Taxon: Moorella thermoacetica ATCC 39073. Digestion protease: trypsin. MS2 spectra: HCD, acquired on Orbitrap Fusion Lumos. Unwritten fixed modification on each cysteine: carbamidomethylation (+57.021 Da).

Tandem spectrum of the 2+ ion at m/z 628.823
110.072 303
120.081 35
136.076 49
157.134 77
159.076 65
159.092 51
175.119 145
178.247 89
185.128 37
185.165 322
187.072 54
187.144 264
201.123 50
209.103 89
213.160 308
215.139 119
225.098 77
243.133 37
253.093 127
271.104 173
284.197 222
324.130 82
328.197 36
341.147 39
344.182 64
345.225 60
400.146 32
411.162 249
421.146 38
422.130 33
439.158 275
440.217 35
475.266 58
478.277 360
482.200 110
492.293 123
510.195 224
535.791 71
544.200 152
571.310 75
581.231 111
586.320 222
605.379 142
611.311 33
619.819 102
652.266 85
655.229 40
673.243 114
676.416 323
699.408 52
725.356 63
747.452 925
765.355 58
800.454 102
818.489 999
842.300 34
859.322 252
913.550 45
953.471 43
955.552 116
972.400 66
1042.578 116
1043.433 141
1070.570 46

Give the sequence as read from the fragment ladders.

The precursor at m/z 628.823 with charge 2+ has a neutral mass of 1255.631 Da.

Stepping through the y ions from the C-terminus, beginning from water plus a proton (19.018):
y1 175.119: +156.101 = R
y3 345.225: +170.106 = a gap consistent with A + V, or G + L/I
y4 492.293: +147.068 = F
y5 605.379: +113.086 = L/I
y6 676.416: +71.037 = A
y7 747.452: +71.036 = A
y8 818.489: +71.037 = A
y9 955.552: +137.063 = H
y10 1070.570: +115.018 = D
Last y ion to whole peptide (MH+): 186.07 = a gap consistent with W, or A + D, or E + G

Reading from the N-terminal end, the b series starts at a proton (1.007):
b? 187.072: +186.065 = a gap consistent with W, or A + D, or E + G
b? 439.158: +252.086 = a gap consistent with D + H
b? 510.195: +71.037 = A
b? 581.231: +71.036 = A
b? 652.266: +71.035 = A
b? 765.355: +113.089 = L/I

Result: [gap 186.065]DHAAALF[gap 170.106]R, incomplete where a mass is shown. L stands for leucine or isoleucine, which have the same mass.

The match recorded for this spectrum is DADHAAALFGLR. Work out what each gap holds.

DA weighs 186.064, for the gap of 186.065.
GL weighs 170.106, for the gap of 170.106.
The whole peptide comes to 1255.631 Da, against 1255.631 measured.

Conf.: 0.99
Matched peaks: 110.072 (imm. H); 120.081 (imm. F); 157.134 (int AL-CO); 159.076 (a2); 175.119 (y1); 185.128 (int AL); 187.072 (b2); 209.103 (int HA); 225.098 (int DH-CO); 253.093 (int DH); 324.130 (int ADH); 328.197 (y3-NH3); 345.225 (y3); 411.162 (a4); 421.146 (b4-H2O); 439.158 (b4); 475.266 (y4-NH3); 478.277 (y9++); 482.200 (a5); 492.293 (y4); 510.195 (b5); 535.791 (y10++); 571.310 (y11++); 581.231 (b6); 605.379 (y5); 619.819 (parent-H2O++); 652.266 (b7); 676.416 (y6); 747.452 (y7); 765.355 (b8); 818.489 (y8); 955.552 (y9); 1070.570 (y10)
Apparently also in the isolation window: VLAIWEGSEHD, 2+, precursor 628.30. Ions: 213.160 (b2); 271.104 (y2); 284.197 (b3); 400.146 (y3); 544.200 (y5); 673.243 (y6); 859.322 (y7); 972.400 (y8)